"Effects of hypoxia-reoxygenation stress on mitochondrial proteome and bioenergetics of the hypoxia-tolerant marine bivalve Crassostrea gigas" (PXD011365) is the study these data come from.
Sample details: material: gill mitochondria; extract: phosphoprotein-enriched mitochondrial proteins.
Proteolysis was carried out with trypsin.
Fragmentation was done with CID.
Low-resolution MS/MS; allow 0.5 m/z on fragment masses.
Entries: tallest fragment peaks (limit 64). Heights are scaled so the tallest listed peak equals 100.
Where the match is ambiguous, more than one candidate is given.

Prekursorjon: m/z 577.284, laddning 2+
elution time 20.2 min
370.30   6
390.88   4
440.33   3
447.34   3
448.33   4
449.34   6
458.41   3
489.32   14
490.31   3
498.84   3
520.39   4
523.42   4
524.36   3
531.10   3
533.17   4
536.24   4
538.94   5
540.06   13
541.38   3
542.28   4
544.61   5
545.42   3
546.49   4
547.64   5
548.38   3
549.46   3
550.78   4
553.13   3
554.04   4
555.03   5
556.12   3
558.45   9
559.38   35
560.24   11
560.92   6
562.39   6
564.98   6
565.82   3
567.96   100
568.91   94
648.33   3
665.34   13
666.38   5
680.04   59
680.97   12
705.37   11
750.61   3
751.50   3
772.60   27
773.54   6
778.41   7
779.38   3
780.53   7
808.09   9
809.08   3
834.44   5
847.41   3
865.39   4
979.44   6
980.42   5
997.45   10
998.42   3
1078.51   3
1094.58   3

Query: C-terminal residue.
Arginine (R)

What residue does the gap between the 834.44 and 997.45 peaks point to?
Peak-to-peak difference 163.01; matches tyrosine (Y), residue mass 163.06.

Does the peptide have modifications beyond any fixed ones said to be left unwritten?
None.

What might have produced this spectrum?
RYESELSNR - firm

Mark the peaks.
489.32 [y4]; 705.37 [y6]; 834.44 [y7]; 997.45 [y8]; 449.34 [b3]; 536.24 [b4]; 665.34 [b5]; 778.41 [b6]; 865.39 [b7]; 648.33 [b5-17]; 847.41 [b7-18]; 567.96 [parent-18^2+]; 490.31 [y4 13C]; 666.38 [b5 13C]; 779.38 [b6 13C]; 998.42 [y8 13C]

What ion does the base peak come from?
That's parent-18^2+ at m/z 567.96, in other words the whole peptide after loss of water.

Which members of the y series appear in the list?
y4, y6, y7 and y8.

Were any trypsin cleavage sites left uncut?
Cleavage was missed after R1, for a total of 1.